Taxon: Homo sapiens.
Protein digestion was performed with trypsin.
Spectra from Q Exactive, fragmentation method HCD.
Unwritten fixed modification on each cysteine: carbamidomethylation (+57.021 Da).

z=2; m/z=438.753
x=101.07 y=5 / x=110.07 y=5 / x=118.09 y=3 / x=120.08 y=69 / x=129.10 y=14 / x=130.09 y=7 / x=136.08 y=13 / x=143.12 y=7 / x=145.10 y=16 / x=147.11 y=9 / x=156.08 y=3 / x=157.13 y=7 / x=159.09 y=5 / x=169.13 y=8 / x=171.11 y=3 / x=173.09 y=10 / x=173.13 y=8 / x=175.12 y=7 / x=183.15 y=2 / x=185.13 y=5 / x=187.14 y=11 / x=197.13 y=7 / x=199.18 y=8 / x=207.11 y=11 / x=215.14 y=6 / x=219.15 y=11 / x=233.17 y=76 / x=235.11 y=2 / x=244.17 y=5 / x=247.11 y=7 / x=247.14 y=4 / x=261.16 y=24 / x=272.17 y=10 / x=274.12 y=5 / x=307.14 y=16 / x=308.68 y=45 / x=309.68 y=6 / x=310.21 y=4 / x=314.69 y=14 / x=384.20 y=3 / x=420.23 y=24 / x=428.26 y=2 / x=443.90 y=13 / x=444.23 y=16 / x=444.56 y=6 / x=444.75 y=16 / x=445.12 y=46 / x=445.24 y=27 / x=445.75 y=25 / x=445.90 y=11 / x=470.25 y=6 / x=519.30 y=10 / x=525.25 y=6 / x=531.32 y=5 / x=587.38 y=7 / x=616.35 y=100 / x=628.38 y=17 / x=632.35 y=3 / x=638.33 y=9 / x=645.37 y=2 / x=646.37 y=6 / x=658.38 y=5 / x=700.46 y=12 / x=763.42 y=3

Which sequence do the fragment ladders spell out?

Precursor m/z 438.753, charge 2+, neutral mass 875.491 Da.

The y ladder begins at 19.018 (water plus a proton) and is read from the C-terminus:
y1 147.11: +128.09 = K
y2 307.14: +160.03 = C(+57.02)
y3 420.23: +113.09 = L/I
y4 519.30: +99.07 = V
y5 616.35: +97.05 = P
y6 763.42: +147.07 = F
From: last y ion; to: whole peptide (MH+); difference: 113.08 = L/I

The assignment is IFPVLCK, and calculation gives its mass as 875.494 Da. Caveat: nothing in these steps tells L from I.

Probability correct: 99%
Peak labels:
- y1, 147.11
- y2, 307.14
- y3, 420.23
- y4, 519.30
- y5, 616.35
- y5^2, 308.68
- y6, 763.42
- b2, 261.16
- y1-H2O, 129.10
- y1-NH3, 130.09
- a2, 233.17
- int. PV-CO, 169.13
- int. PV, 197.13
- int. LC, 274.12
- int. PVL, 310.21
- int. PVLC, 470.25
- imm. F, 120.08